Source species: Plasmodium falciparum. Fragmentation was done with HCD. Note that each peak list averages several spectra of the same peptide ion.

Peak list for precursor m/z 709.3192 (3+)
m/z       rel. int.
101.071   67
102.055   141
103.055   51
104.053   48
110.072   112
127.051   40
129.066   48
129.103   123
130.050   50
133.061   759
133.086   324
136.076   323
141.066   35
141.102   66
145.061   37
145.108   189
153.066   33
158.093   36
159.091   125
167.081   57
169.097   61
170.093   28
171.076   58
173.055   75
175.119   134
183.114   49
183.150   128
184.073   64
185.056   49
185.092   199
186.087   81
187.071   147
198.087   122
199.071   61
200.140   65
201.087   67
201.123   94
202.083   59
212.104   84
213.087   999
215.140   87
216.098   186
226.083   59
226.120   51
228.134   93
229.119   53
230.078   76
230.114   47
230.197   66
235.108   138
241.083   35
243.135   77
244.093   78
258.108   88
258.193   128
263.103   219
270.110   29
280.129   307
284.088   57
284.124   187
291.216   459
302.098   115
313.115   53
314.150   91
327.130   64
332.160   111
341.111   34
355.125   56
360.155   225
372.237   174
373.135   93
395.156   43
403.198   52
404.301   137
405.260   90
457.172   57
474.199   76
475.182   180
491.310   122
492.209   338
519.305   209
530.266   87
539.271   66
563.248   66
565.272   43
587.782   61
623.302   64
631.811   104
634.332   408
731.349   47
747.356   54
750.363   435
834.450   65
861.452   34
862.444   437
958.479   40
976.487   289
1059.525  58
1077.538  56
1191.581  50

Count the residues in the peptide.
Peptide length = 18 residues.

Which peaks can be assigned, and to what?
y1 +N = 133.061, y2 +F = 280.129, y3 +D = 395.156, y4 +P = 492.209, y5 +A = 563.248, b1 +[+144.1021]-L = 258.193, b2 +N = 372.237, b3 +F = 519.305, b4 +D = 634.332, b6 +DL = 862.444, b7 +N = 976.487, b8 +T = 1077.538, b9 +N = 1191.581, y2-NH3 = 263.103, y4-H2O = 474.199, y4-NH3 = 475.182, b5-H2O = 731.349, b7-H2O = 958.479, b8-H2O = 1059.525, a1 = 230.197, a3 = 491.310, a6 = 834.450, internal-ADG = 244.093, internal-GEA = 258.108, internal-DGE-H2O = 284.088, internal-APD = 284.124, internal-DGE = 302.098, internal-PDF = 360.155, internal-ADGE = 373.135, Imm-E = 102.055, whole tag = 145.108

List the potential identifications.
* [+144.1021]-LNFDDLNTNADGEAPDFN | almost certain

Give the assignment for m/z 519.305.
m/z 519.305 is b3: the first 3 residues (LNF), charge 1+.